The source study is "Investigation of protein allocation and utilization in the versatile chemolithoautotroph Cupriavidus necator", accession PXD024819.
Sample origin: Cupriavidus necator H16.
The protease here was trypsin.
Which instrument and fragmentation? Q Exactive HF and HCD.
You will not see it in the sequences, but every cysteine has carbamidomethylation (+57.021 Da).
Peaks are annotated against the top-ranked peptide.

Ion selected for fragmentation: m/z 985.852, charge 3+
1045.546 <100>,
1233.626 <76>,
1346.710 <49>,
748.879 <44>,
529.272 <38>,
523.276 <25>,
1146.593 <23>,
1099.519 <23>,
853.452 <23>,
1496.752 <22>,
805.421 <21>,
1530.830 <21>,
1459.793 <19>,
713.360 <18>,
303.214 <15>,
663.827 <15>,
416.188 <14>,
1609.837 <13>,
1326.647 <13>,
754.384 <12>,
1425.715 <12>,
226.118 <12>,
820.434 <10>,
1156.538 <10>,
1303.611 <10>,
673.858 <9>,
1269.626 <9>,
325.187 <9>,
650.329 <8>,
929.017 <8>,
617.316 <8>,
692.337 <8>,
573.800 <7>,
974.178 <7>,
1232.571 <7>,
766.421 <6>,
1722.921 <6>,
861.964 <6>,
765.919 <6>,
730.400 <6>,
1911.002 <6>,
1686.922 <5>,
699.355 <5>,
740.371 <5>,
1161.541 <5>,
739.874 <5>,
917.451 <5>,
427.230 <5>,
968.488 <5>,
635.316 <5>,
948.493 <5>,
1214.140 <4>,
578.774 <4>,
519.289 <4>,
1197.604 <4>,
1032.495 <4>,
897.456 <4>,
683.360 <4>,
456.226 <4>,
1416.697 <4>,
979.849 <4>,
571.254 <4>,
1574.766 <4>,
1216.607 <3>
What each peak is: 303.21 y2 +RK, 519.29 y4 +TD, 650.33 y5 +M, 820.43 y7 +GL, 948.49 y8 +Q, 1045.55 y9 +P, 523.28 y9++, 1146.59 y10 +T, 573.80 y10++, 1233.63 y11 +S, 617.32 y11++, 1346.71 y12 +I, 673.86 y12++, 1459.79 y13 +I, 730.40 y13++, 1530.83 y14 +A, 765.92 y14++, 1686.92 y16 +GV, 929.02 y18++ +GL, 1214.14 y23++, 416.19 b4, 529.27 b5 +I, 754.38 b7 +PQ, 853.45 b8 +V, 427.23 b8++, 1099.52 b10 +MN(+0.98), 1156.54 b11 +G, 578.77 b11++, 1269.63 b12 +L, 635.32 b12++, 1326.65 b13 +G, 663.83 b13++, 1425.72 b14 +V, 713.36 b14++, 1496.75 b15 +A, 748.88 b15++, 1609.84 b16 +I, 805.42 b16++, 1722.92 b17 +I, 861.96 b17++, 1911.00 b19 +ST, 1216.61 y11-NH3, 739.87 b15-H2O++, 740.37 b15-NH3++, 979.85 parent-H2O+++, 226.12 int. PQ, 325.19 int. PQV, 456.23 int. PQVM, 571.25 int. PQVMN(+0.98), 766.42 y14++ M+1
Best candidate: GRSDIPQVMN(+0.98)GLGVAIISTPQGLMTDRK - confident, 98%
Explained intensity: 91% | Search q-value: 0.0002 | Protein: Small ribosomal subunit protein uS8 (rpsH, Q0K633) | Taxon: Cupriavidus necator | Order not fixed by the main ion series: G1-D4, P6-Q7, M9-N10, G22-L23, T25-D26, R27-K28